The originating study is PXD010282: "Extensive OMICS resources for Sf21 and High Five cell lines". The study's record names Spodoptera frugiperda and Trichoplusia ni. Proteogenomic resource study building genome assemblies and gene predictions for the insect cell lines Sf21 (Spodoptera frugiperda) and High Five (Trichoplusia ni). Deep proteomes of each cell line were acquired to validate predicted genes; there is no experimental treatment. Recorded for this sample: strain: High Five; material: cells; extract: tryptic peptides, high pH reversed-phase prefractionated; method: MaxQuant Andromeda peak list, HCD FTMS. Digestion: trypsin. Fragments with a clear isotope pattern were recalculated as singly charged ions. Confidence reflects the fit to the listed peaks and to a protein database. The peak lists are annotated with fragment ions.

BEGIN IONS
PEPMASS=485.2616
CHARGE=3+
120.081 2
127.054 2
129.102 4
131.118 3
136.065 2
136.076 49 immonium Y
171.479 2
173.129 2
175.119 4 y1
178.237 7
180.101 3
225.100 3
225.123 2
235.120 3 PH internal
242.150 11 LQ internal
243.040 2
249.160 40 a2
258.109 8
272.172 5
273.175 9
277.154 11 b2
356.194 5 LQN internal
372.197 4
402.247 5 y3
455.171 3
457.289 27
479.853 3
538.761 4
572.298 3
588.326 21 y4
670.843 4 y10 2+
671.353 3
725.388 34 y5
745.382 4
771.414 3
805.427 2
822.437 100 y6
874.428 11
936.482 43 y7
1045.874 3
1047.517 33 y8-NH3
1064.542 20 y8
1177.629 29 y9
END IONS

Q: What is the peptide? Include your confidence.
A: LYLQNPHWNLR
Chance of being right: 99%

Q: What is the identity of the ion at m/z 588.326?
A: Identity of m/z 588.326: y4 - the last 4 residues (WNLR), charge 1+.

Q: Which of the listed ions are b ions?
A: b2.

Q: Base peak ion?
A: The ion y6 accounts for m/z 822.437: the last 6 residues (PHWNLR), charge 1+.

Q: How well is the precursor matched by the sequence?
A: Taking 485.2615 as the calculated m/z, the error equals +0.2 ppm.